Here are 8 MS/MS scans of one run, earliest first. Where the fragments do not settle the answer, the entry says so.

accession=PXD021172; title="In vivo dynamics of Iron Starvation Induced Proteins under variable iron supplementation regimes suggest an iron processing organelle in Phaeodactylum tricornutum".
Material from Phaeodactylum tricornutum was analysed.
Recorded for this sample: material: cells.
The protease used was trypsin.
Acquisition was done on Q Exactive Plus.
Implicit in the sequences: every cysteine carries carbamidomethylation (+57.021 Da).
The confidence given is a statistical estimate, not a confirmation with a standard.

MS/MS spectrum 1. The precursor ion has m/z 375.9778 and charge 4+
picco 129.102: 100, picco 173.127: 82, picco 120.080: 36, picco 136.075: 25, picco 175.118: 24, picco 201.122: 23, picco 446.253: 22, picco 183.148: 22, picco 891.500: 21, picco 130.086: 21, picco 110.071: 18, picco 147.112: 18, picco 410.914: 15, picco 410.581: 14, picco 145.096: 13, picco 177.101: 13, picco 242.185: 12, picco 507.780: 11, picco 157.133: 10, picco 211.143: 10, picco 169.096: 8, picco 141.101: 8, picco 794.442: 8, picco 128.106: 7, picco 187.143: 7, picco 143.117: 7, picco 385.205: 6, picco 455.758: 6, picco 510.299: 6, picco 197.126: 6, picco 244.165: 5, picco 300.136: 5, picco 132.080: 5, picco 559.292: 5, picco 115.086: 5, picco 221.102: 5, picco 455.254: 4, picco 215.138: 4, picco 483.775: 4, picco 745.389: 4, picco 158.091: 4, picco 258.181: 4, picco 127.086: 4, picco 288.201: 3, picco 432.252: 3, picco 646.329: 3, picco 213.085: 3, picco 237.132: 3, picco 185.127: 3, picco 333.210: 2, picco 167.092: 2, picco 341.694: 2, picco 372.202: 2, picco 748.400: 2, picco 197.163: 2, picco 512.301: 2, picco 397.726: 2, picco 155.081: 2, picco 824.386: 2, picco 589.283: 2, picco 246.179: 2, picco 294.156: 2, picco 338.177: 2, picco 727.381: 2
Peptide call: SLAPLKPGGPHLSVK (confidence 0.99)
Formula: C69H117N19O18
Calculated monoisotopic mass: 1499.8824 Da
Identified fragments:
110.071 immonium H
129.102 y1-18
130.086 y1-17
147.112 y1
173.127 a2
201.122 b2
215.138 y4-17^2+
244.165 a3
246.179 y2
333.210 y3
338.177 internal HLS
397.726 y8^2+
410.581 y12^3+
410.914 y12^3+ isotope
446.253 y9^2+
510.299 y10^2+
559.292 internal PGGPHL
794.442 y8
891.500 y9

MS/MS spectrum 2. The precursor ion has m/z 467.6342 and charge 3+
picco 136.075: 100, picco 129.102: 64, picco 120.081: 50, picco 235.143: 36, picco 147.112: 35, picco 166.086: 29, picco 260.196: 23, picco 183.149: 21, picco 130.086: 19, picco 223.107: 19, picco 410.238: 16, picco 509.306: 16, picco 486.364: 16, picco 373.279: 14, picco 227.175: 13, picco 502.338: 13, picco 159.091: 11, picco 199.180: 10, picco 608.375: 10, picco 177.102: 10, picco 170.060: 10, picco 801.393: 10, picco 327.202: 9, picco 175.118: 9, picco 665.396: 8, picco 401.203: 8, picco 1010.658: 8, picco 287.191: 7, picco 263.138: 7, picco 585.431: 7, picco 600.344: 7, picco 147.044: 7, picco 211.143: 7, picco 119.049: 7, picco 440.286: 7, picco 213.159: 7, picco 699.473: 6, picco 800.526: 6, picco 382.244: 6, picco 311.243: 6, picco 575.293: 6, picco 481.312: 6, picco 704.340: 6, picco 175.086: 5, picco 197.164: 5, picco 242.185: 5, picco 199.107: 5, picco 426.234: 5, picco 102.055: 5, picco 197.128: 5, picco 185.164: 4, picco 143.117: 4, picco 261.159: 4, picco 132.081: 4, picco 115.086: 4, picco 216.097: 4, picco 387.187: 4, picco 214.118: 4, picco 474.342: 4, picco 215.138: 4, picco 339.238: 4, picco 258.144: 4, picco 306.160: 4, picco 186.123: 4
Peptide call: YVKPITNVLLLK (confidence 0.99)
Formula: C68H117N15O16
Calculated monoisotopic mass: 1399.8803 Da
Identified fragments:
129.102 y1-18
130.086 y1-17
136.075 immonium Y
147.112 y1
235.143 a2
242.185 y2-18
260.196 y2
263.138 b2
327.202 internal NVL
339.238 internal KPI
373.279 y3
426.234 internal PITN
440.286 internal KPIT
486.364 y4
585.431 y5
699.473 y6
800.526 y7
1010.658 y9

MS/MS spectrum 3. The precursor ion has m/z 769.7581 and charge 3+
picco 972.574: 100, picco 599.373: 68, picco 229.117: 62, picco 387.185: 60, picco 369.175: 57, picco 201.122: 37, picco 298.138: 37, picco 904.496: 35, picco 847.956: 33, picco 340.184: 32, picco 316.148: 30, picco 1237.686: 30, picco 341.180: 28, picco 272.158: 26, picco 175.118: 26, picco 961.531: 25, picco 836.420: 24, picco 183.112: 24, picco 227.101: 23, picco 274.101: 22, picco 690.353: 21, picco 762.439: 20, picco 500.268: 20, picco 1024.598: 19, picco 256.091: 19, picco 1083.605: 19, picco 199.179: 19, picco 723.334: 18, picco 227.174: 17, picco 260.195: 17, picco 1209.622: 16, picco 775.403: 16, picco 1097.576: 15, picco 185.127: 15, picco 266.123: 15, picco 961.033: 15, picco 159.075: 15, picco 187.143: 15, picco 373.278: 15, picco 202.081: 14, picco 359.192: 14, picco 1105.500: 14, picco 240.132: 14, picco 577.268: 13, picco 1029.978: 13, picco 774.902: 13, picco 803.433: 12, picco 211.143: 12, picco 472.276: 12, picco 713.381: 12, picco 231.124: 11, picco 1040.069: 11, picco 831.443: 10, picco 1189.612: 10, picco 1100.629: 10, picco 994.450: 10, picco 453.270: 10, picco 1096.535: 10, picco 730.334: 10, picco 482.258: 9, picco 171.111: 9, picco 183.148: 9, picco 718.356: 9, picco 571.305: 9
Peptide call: LDSAILAEEKHQPLYPELIK (confidence 0.99)
Formula: C106H171N25O32
Calculated monoisotopic mass: 2306.2522 Da
Identified fragments:
159.075 internal SA
183.148 internal PL-28
185.127 internal AI
187.143 y3^2+
199.179 internal IL-28
201.122 a2
211.143 internal PL
227.101 internal PE
227.174 internal IL
229.117 b2
256.091 internal DSA-18
260.195 y2
266.123 internal HQ
272.158 internal SAI
274.101 internal DSA
298.138 b3-18
316.148 b3
340.184 internal PEL
359.192 a4
369.175 b4-18
373.278 y3
387.185 b4
453.270 internal PELI
472.276 a5
482.258 b5-18
500.268 b5
599.373 y5
713.381 internal PLYPEL
762.439 y6
803.433 y13-18^2+
847.956 y14^2+
904.496 y15^2+
961.033 y16^2+
961.531 y16^2+ isotope
972.574 y8
1040.069 y18^2+
1083.605 y9-17
1097.576 y19^2+
1100.629 y9
1189.612 b11-18
1237.686 y10

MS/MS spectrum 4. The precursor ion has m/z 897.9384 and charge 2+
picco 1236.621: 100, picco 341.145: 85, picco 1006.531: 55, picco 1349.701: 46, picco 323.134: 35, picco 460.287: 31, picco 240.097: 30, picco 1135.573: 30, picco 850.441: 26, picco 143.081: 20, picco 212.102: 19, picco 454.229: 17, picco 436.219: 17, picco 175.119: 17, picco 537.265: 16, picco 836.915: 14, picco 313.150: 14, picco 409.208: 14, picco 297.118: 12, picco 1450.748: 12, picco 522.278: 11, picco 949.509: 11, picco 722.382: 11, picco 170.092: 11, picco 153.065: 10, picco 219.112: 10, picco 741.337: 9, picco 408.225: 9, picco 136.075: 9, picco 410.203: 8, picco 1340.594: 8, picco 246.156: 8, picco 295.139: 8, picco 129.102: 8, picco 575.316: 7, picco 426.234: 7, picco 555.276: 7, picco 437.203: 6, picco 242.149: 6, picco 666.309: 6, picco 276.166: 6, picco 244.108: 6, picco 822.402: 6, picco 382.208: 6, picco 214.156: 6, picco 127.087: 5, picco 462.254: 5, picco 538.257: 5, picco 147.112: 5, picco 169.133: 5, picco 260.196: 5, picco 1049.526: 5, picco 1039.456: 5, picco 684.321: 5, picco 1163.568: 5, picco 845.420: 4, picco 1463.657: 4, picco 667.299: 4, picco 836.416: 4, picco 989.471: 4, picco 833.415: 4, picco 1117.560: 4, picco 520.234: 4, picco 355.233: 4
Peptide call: FAINGENGGICTVSDLK (confidence 0.90)
Formula: C76H123N21O27S
Calculated monoisotopic mass: 1793.8618 Da
Identified fragments:
129.102 y1-18
147.112 y1
219.112 b2
260.196 y2
462.254 y4
666.309 y13-18^2+
822.402 y7
1049.526 y10
1163.568 y11

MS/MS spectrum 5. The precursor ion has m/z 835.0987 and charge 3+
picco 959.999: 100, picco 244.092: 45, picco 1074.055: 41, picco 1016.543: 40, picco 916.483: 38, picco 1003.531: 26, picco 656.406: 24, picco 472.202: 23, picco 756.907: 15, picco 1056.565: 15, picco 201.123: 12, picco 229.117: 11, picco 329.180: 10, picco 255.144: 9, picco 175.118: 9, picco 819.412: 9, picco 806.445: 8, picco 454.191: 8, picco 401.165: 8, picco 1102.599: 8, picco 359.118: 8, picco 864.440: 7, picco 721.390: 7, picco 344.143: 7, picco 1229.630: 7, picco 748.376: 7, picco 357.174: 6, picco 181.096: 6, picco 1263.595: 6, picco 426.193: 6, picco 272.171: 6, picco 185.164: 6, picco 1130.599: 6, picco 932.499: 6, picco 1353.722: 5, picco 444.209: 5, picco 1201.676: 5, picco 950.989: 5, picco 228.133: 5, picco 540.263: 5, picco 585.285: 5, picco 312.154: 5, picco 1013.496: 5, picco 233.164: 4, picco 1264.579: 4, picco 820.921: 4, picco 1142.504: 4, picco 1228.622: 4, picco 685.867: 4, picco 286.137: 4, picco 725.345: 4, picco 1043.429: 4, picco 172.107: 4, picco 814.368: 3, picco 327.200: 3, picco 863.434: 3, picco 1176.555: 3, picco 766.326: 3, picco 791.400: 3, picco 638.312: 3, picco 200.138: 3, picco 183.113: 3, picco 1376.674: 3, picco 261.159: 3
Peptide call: AGDLDISYGVAASARPTSDLASLPR (confidence 0.99)
Formula: C107H175N31O38
Calculated monoisotopic mass: 2502.2714 Da
Identified fragments:
175.118 y1
183.113 internal IS-18
201.123 internal IS
228.133 y4-17^2+
229.117 internal DL
244.092 b3
255.144 y2-17
272.171 y2
286.137 internal GDL
329.180 a4
344.143 internal DLD
357.174 b4
401.165 internal GDLD
444.209 a5
454.191 b5-18
472.202 b5
585.285 b6
656.406 y6
685.867 y13^2+
721.390 y14^2+
756.907 y15^2+
806.445 y16^2+
916.483 y18^2+
950.989 y19-18^2+
959.999 y19^2+
1016.543 y20^2+
1056.565 y10
1074.055 y21^2+
1130.599 y22^2+

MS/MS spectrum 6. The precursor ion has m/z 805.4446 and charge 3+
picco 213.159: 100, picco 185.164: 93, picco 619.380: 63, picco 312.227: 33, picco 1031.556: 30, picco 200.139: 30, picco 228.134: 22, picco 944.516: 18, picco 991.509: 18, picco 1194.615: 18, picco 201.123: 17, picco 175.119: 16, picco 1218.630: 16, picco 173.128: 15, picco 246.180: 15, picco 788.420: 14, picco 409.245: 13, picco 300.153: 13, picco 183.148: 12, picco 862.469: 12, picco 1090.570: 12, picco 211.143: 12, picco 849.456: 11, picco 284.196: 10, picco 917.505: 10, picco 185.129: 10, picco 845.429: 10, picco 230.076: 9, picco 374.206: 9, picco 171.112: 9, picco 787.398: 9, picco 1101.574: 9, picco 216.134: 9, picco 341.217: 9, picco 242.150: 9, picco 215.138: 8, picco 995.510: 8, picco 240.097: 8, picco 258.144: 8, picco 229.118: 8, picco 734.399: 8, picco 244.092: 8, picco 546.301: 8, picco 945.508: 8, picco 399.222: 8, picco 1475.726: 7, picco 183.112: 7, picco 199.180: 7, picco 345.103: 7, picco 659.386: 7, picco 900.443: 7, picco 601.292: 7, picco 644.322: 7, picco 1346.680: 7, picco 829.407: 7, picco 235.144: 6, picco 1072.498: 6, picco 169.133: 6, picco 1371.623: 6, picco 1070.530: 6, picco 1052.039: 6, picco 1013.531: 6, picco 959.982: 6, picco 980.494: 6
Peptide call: VIVLADISKEQGAVEQDPLYVK (confidence 0.99)
Formula: C109H180N26O35
Calculated monoisotopic mass: 2413.3104 Da
Identified fragments:
171.112 internal AV
173.128 internal IS-28
183.112 internal IS-18
183.148 internal PL-28
185.129 internal LA
185.164 a2
201.123 internal IS
211.143 internal PL
213.159 b2
216.134 internal SK
228.134 internal GAV
229.118 internal DI
244.092 internal QD
246.180 y2
258.144 internal KE
284.196 internal VLA
300.153 internal LAD
312.227 b3
374.206 internal PLY
399.222 internal VLAD
409.245 y3
619.380 y5
734.399 y6
845.429 y7-17
862.469 y7
959.982 y17^2+
991.509 y8
995.510 y18^2+
1052.039 y19^2+
1090.570 y9
1101.574 y20^2+
1218.630 y11
1346.680 y12
1475.726 y13

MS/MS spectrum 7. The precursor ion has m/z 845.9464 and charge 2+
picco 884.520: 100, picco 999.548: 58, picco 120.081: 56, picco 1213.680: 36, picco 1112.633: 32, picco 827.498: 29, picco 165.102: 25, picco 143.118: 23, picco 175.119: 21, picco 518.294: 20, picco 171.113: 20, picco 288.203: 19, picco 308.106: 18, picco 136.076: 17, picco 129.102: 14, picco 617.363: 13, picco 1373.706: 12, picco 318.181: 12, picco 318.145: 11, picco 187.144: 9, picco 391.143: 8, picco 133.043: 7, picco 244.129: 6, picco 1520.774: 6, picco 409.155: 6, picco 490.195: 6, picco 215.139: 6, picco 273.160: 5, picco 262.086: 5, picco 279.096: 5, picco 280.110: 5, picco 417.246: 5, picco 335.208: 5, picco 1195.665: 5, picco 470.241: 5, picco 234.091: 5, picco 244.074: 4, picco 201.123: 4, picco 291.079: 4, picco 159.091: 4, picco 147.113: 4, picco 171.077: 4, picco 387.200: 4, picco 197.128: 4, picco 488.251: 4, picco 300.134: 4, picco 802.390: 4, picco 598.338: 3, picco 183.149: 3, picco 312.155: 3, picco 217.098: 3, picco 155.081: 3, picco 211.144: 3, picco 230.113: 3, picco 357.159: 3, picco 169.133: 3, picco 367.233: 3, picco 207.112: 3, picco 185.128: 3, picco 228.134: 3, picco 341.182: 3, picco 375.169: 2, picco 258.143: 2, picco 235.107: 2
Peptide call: AVFCTLDGPIVTEIR (confidence 0.99)
Formula: C75H123N19O23S
Calculated monoisotopic mass: 1689.8760 Da
Identified fragments:
120.081 immonium F
133.043 immonium C(cam)
143.118 a2
155.081 internal GP
171.113 b2
175.119 y1
183.149 internal PI-28
187.144 internal TL-28
197.128 internal TL-18
201.123 internal VT
211.144 internal PI
215.139 internal TL
234.091 internal CT-28
244.074 internal CT-18
262.086 internal CT
280.110 internal FC-28
288.203 y2
308.106 internal FC
318.181 b3
357.159 internal CTL-18
367.233 internal GPIV
375.169 internal CTL
391.143 internal FCT-18
409.155 internal FCT
417.246 y3
490.195 internal CTLD
518.294 y4
598.338 y11-18^2+
617.363 y5
827.498 y7
884.520 y8
999.548 y9
1112.633 y10
1195.665 y11-18
1213.680 y11
1373.706 y12
1520.774 y13

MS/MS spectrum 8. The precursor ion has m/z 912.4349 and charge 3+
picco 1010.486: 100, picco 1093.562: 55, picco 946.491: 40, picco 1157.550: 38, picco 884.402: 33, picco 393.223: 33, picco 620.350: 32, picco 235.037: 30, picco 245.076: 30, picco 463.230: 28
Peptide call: DEFGQSTESAAAIASIFGWM(+15.99)NLFAR (confidence 0.60)
Identified fragments:
245.076 b2
393.223 y3
620.350 y5
946.491 y8-64
1010.486 y8
1157.550 y9